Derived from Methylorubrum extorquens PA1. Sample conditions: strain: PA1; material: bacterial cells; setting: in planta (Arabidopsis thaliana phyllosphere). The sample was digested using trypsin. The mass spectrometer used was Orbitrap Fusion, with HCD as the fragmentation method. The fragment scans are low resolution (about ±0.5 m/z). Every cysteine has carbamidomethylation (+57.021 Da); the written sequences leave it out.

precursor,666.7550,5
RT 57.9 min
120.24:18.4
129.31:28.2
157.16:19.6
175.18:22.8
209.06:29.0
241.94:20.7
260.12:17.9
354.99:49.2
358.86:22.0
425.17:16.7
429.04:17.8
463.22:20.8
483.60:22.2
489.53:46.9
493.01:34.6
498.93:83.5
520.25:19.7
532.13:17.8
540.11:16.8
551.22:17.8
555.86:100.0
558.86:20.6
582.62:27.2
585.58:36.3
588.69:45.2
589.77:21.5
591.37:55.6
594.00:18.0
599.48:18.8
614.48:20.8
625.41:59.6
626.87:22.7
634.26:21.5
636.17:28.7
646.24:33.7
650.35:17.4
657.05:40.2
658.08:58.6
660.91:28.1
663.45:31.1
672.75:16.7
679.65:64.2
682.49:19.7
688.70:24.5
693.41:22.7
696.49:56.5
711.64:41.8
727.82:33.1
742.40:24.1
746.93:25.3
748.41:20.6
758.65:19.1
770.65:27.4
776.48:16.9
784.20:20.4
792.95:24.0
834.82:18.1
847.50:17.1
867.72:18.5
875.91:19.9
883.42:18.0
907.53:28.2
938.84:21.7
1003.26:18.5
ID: AHTQDGPVRPGQLHVAVIGAGATGTELAAELHR
Probability: 0.99
Alternatives: none close
Mods: none | Precursor error: -0.1 ppm | Share of listed intensity explained: 23% | Bonds covered: 11 of 32 | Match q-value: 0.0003 | Order not shown by the fragments: A1-H2, T3-G11, Q12-L13, H14-A16, I18-A20, G21-A22, T23-L27, A29-E30, L31-H32
Fragment assignments:
120.24:18.4 "n/a"
129.31:28.2 "n/a"
157.16:19.6 "n/a"
175.18:22.8 "y1"
209.06:29.0 "b2"
241.94:20.7 "n/a"
260.12:17.9 "n/a"
354.99:49.2 "n/a"
358.86:22.0 "n/a"
425.17:16.7 "y3"
429.04:17.8 "n/a"
463.22:20.8 "n/a"
483.60:22.2 "n/a"
489.53:46.9 "n/a"
493.01:34.6 "n/a"
498.93:83.5 "n/a"
520.25:19.7 "n/a"
532.13:17.8 "n/a"
540.11:16.8 "n/a"
551.22:17.8 "n/a"
555.86:100.0 "b16+++"
558.86:20.6 "b11++"
582.62:27.2 "n/a"
585.58:36.3 "n/a"
588.69:45.2 "n/a"
589.77:21.5 "n/a"
591.37:55.6 "n/a"
594.00:18.0 "n/a"
599.48:18.8 "y11++"
614.48:20.8 "n/a"
625.41:59.6 "y5"
626.87:22.7 "n/a"
634.26:21.5 "n/a"
636.17:28.7 "n/a"
646.24:33.7 "n/a"
650.35:17.4 "n/a"
657.05:40.2 "n/a"
658.08:58.6 "n/a"
660.91:28.1 "n/a"
663.45:31.1 "n/a"
672.75:16.7 "n/a"
679.65:64.2 "b13++"
682.49:19.7 "n/a"
688.70:24.5 "n/a"
693.41:22.7 "n/a"
696.49:56.5 "y6"
711.64:41.8 "n/a"
727.82:33.1 "n/a"
742.40:24.1 "n/a"
746.93:25.3 "n/a"
748.41:20.6 "n/a"
758.65:19.1 "n/a"
770.65:27.4 "n/a"
776.48:16.9 "n/a"
784.20:20.4 "y16++"
792.95:24.0 "n/a"
834.82:18.1 "n/a"
847.50:17.1 "n/a"
867.72:18.5 "n/a"
875.91:19.9 "n/a"
883.42:18.0 "n/a"
907.53:28.2 "n/a"
938.84:21.7 "n/a"
1003.26:18.5 "b20++"